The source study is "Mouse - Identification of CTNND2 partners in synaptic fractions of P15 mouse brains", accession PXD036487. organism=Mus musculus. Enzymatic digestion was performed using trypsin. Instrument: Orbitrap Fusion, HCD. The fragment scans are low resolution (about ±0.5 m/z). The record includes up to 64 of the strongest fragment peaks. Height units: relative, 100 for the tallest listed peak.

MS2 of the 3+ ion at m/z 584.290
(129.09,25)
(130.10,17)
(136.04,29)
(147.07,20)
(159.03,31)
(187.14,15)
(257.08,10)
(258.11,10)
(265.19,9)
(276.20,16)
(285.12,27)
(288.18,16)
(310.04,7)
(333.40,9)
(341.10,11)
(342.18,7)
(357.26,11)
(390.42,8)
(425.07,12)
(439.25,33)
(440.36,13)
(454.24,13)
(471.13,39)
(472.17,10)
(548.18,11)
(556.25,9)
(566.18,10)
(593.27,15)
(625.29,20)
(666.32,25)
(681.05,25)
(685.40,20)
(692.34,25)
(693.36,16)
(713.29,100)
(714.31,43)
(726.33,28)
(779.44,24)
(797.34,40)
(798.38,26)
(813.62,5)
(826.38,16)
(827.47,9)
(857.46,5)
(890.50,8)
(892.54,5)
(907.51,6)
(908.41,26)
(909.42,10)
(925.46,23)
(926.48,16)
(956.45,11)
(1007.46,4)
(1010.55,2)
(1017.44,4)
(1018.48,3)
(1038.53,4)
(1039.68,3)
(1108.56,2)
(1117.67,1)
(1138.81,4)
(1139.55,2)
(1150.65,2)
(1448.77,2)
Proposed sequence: HFGELEIQATWYEK - good
PTMs: none
Elemental formula: C82H115N19O24
Theoretical neutral mass: 1749.8362 Da
Order not shown by the fragments: H1-F2, L5-E6
Marked peaks: y1-18 at 129.09; imm(Y) at 136.04; y1 at 147.07; imm(W) at 159.03; a2 at 257.08; y2 at 276.20; b2 at 285.12; b3 at 342.18; b6(2+) at 357.26; y3 at 439.25; y3 M+1 at 440.36; b4 at 471.13; b4 M+1 at 472.17; a5 at 556.25; b5-18 at 566.18; y4 at 625.29; b6 at 713.29; b6 M+1 at 714.31; y5 at 726.33; y6-18 at 779.44; y6 at 797.34; y6 M+1 at 798.38; b7 at 826.38; b7 M+1 at 827.47; y7-18 at 907.51; y7-17 at 908.41; y7-17 M+1 at 909.42; y7 at 925.46; y7 M+1 at 926.48; b9-18 at 1007.46; y8 at 1038.53; y8 M+1 at 1039.68; b10-18 at 1108.56; y12-18 at 1448.77